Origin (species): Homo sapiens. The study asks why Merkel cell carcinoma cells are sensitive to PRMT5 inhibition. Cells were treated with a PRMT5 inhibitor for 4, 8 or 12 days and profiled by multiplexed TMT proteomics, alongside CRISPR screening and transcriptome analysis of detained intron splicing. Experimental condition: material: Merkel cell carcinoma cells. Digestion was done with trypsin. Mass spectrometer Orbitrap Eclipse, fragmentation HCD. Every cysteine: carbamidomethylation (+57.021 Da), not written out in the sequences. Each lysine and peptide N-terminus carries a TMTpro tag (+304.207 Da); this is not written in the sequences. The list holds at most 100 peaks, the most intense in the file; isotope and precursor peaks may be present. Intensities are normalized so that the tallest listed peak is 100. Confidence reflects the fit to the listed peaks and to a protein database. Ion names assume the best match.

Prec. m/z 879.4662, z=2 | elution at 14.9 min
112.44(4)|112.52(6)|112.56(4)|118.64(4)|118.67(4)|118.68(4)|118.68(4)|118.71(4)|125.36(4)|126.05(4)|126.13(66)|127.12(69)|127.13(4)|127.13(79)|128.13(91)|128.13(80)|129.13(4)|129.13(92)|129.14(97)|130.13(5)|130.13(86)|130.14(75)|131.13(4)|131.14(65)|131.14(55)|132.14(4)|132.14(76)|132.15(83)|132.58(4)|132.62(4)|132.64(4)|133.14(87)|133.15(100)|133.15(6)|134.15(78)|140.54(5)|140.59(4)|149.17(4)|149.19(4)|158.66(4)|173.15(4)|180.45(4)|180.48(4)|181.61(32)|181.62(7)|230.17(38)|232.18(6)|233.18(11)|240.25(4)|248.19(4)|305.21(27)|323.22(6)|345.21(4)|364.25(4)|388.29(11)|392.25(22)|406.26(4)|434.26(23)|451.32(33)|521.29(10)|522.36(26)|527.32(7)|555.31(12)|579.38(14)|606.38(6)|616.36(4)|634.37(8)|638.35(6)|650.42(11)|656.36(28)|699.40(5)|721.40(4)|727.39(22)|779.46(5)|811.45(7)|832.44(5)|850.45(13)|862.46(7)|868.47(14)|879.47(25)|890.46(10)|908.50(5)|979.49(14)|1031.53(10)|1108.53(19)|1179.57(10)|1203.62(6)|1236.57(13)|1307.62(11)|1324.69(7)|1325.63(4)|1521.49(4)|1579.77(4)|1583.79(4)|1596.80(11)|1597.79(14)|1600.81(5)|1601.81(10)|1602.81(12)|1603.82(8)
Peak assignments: 451.32 = y1 +K | 579.38 = y2 +Q | 650.42 = y3 +A | 779.46 = y4 +E | 908.50 = y5 +E | 1324.69 = y9 | 434.26 = b1 +E | 521.29 = b2 +S | 634.37 = b3 +L | 721.40 = b4 +S | 850.45 = b5 +E | 979.49 = b6 +E | 1108.53 = b7 +E | 1179.57 = b8 +A | 1307.62 = b9 +Q | 616.36 = b3-H2O | 832.44 = b5-H2O | 406.26 = a1 | 606.38 = a3 | 879.47 = precursor^2 | 305.21 = intact tag | 126.13 = reporter ion | 127.12 = reporter ion | 127.13 = reporter ion | 127.13 = reporter ion | 128.13 = reporter ion | 128.13 = reporter ion | 129.13 = reporter ion | 129.13 = reporter ion | 129.14 = reporter ion | 130.13 = reporter ion | 130.13 = reporter ion | 130.14 = reporter ion | 131.13 = reporter ion | 131.14 = reporter ion | 131.14 = reporter ion | 132.14 = reporter ion | 132.14 = reporter ion | 132.15 = reporter ion | 133.14 = reporter ion | 133.15 = reporter ion | 133.15 = reporter ion | 134.15 = reporter ion
Peptide call: ESLSEEEAQK
Confidence: very likely
Elemental formula: C62[13C]14H126N14[15N]4O28 | Calculated monoisotopic mass: 1756.9340 Da | Mass error: -9.2 ppm | Share of listed intensity explained: 77% | Observed mass: 1756.918 Da | Stretches of unproven order: none